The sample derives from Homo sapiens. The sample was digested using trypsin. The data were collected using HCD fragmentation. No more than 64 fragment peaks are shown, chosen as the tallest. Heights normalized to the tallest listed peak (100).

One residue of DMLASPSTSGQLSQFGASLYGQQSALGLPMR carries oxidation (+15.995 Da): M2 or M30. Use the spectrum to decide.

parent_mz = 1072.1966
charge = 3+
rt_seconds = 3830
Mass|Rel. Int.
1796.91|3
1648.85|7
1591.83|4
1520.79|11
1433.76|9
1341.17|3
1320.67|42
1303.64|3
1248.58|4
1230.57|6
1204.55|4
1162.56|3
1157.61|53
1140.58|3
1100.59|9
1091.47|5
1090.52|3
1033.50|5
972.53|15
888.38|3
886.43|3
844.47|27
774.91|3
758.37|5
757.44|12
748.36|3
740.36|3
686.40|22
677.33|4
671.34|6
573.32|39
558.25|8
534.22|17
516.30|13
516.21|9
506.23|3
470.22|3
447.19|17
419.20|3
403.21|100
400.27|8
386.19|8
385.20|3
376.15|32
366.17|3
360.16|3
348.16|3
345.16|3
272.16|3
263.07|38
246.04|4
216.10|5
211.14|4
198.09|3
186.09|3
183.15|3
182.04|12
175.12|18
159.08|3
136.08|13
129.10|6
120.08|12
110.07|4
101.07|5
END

The signal assigned to y3 at 403.21, y11 at 1157.61 and y12 at 1320.67 is compatible with M2 and not with M30. DM[+15.9949]LASPSTSGQLSQFGASLYGQQSALGLPMR, modified at M2.

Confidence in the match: 0.99
Fragment annotation: 101.07 [imm Q]; 120.08 [imm F]; 136.08 [imm Y]; 159.08 [int AS]; 175.12 [y1]; 183.15 [int LP-CO]; 186.09 [int GQ]; 198.09 [int SQ-H2O]; 211.14 [int LP]; 216.10 [int SQ]; 263.07 [b2]; 272.16 [int LAS]; 348.16 [a3]; 376.15 [b3]; 385.20 [y3-H2O]; 386.19 [y3-NH3]; 403.21 [y3]; 419.20 [a4]; 447.19 [b4]; 470.22 [b5-CH4SO]; 506.23 [a5]; 516.21 [b5-H2O]; 516.30 [y4]; 534.22 [b5]; 558.25 [int PSTSGQ]; 573.32 [y5]; 686.40 [y6]; 757.44 [y7]; 844.47 [y8]; 888.38 [b9-H2O]; 972.53 [y9]; 1091.47 [b11]; 1100.59 [y10]; 1140.58 [y11-NH3]; 1157.61 [y11]; 1204.55 [b12]; 1303.64 [y12-NH3]; 1320.67 [y12]; 1341.17 [y26^2+]; 1433.76 [y13]; 1520.79 [y14]; 1591.83 [y15]; 1648.85 [y16]